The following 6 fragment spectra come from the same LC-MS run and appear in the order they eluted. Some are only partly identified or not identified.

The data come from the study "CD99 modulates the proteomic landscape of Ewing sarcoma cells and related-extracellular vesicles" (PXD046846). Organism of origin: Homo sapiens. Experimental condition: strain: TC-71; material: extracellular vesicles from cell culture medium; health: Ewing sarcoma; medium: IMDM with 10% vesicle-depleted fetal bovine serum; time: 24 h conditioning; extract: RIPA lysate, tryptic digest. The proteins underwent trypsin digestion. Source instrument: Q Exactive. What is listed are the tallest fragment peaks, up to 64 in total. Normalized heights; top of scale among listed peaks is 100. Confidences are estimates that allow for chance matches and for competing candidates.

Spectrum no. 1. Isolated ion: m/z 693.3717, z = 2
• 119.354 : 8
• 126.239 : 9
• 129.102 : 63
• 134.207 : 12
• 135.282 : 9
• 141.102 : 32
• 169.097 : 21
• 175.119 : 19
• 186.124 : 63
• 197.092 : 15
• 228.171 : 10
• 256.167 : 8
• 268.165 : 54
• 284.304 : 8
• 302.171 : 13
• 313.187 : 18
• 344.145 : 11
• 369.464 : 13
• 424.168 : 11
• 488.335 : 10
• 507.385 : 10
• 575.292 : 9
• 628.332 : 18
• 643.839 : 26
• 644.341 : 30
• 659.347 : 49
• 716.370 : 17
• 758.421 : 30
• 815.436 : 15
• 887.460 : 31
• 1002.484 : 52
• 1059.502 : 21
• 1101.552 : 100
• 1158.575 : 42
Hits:
#1 VK[Carbamidomethyl]VDEVGGEALGR (doubtful, 35%)
#2 VKVD[Carbamidomethyl]EVGGEALGR (doubtful, 30%)
#3 something else (doubtful, 35%)
What each peak is (top candidate): 175.119 y1; 268.165 b2-NH3; 344.145 internal VDE; 628.332 b5; 643.839 y12²⁺; 644.341 y12²⁺ 13C; 659.347 y7; 758.421 y8; 887.460 y9; 1002.484 y10; 1101.552 y11

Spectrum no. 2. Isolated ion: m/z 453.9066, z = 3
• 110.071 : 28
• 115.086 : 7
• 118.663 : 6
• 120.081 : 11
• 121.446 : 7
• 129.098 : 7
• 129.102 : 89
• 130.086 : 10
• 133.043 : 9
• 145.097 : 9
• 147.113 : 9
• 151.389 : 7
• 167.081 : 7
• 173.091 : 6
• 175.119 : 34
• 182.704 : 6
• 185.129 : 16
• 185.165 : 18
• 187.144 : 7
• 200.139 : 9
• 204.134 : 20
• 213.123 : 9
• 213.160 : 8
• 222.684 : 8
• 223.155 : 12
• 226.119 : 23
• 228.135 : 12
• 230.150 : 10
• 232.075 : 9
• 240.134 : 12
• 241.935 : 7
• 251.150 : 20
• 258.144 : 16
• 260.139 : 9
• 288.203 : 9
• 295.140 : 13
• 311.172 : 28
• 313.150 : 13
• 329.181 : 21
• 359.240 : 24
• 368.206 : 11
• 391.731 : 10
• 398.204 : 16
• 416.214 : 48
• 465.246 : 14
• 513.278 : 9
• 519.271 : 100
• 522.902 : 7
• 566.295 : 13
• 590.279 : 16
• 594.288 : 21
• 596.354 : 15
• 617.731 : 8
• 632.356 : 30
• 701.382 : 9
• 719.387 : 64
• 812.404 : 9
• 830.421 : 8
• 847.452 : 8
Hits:
#1 [Carbamidomethyl]-VTASPQSLC[Carbamidomethyl]ALR (leaning, 75%)
#2 something else (doubtful, 25%)
What each peak is: 129.102 a1; 133.043 imm(C(cam)); 145.097 internal TA-CO; 173.091 internal TA; 175.119 y1; 185.129 internal AL; 226.119 internal PQ; 230.150 a2; 232.075 internal C[Carbamidomethyl]A; 240.134 b2-H2O; 258.144 b2; 260.139 y4²⁺; 288.203 y2; 295.140 internal SPQ-H2O; 311.172 b3-H2O; 313.150 internal SPQ; 329.181 b3; 359.240 y3; 398.204 b4-H2O; 416.214 b4; 519.271 y4; 632.356 y5; 701.382 y6-H2O; 719.387 y6; 830.421 y7-NH3; 847.452 y7

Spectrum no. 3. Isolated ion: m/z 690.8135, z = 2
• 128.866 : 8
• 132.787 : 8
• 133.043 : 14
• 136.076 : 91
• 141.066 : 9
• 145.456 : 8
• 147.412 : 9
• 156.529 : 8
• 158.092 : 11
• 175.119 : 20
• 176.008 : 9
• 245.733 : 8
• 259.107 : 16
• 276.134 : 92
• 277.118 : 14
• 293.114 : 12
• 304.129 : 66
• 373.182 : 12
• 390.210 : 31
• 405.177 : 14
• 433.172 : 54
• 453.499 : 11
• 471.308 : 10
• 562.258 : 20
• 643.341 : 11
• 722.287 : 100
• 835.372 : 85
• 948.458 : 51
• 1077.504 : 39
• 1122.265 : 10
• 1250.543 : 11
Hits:
#1 [Delta:H(2)C(2)]-NYELLC[Carbamidomethyl]GDNTR (fairly confident, 85%)
#2 something else (doubtful, 15%)
Modified residues: an acetaldehyde adduct on the N-terminus and carbamidomethylation on C6 | Precursor mass error: -1.1 ppm | Intensity explained: 84% | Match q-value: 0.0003 | Protein's organism: Bos taurus | Order not shown by the fragments: G7-D8, N9-T10
What each peak is: 133.043 imm(C(cam)); 136.076 imm(Y); 141.066 b1; 158.092 y1-NH3; 175.119 y1; 276.134 a2; 293.114 internal YE; 304.129 b2; 373.182 y3-NH3; 390.210 y3; 405.177 a3; 433.172 b3; 562.258 y5; 722.287 y6; 835.372 y7; 948.458 y8; 1077.504 y9

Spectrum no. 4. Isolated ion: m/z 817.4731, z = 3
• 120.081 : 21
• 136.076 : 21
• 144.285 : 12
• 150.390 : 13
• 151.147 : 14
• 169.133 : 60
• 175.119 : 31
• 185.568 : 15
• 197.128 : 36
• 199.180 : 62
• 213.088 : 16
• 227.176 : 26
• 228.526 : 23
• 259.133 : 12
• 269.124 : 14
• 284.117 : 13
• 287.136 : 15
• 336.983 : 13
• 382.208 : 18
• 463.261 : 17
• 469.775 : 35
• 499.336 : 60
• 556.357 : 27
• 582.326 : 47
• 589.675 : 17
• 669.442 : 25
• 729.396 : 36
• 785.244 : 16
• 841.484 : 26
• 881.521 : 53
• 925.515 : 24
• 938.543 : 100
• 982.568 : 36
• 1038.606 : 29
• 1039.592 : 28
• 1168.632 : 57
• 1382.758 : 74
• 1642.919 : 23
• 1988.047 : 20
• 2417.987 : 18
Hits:
#1 LLPVGQTVFITIETPD[Carbamidomethyl]GIPVKR (doubtful, 35%)
#2 something else (leaning, 65%)
What each peak is: 120.081 imm(F); 169.133 internal PV-CO; 175.119 y1; 197.128 internal PV; 199.180 a2; 227.176 b2; 269.124 internal GQT-H2O; 287.136 internal GQT; 382.208 internal PVGQ; 469.775 y8²⁺; 499.336 y4; 582.326 internal PVGQTV; 669.442 y6; 841.484 y7; 938.543 y8; 1039.592 y9; 1168.632 y10; 1382.758 y12; 1642.919 y14

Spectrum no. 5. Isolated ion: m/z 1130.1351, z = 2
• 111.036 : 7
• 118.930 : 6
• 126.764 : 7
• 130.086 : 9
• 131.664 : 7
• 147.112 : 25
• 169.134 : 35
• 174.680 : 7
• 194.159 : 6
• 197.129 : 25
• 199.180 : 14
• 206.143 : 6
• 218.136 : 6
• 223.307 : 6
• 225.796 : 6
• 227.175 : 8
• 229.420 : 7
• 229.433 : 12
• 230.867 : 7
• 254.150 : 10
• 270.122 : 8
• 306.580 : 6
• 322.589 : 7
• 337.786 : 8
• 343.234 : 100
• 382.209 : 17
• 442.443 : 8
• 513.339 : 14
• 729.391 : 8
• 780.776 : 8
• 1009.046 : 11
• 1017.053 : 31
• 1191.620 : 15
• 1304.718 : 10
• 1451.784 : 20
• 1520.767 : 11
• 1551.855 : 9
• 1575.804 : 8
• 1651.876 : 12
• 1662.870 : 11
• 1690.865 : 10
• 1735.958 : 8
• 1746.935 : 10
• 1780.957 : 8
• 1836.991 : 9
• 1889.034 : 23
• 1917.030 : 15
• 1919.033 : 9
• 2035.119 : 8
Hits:
#1 LLPVGQTVFITIETPDGIPVK, carrying a sodium ion in place of a proton (+21.982 Da) at an undetermined site (tentative, 40%)
#2 something else (tentative, 60%)
What each peak is: 130.086 y1-NH3; 147.112 y1; 169.134 internal PV-CO; 197.129 internal PV; 199.180 a2; 227.175 b2; 254.150 internal PVG; 343.234 y3; 382.209 internal PVGQ; 513.339 y5; 1017.053 y19²⁺; 1191.620 y11; 1304.718 y12; 1451.784 y13; 1651.876 y15; 1746.935 b16; 1836.991 y17; 1889.034 a18; 1917.030 b18; 1919.033 y18-NH3

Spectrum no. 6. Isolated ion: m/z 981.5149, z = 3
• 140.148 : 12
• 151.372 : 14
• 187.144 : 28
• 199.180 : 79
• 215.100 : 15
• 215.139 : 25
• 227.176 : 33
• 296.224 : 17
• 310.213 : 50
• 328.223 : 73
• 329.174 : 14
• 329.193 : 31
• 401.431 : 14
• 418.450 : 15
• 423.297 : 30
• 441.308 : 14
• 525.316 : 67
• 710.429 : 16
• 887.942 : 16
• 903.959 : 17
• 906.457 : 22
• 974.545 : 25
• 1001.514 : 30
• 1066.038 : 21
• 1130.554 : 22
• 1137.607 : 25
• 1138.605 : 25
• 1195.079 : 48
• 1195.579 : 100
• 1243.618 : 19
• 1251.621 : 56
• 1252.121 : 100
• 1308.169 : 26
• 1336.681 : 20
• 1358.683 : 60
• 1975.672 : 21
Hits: unidentified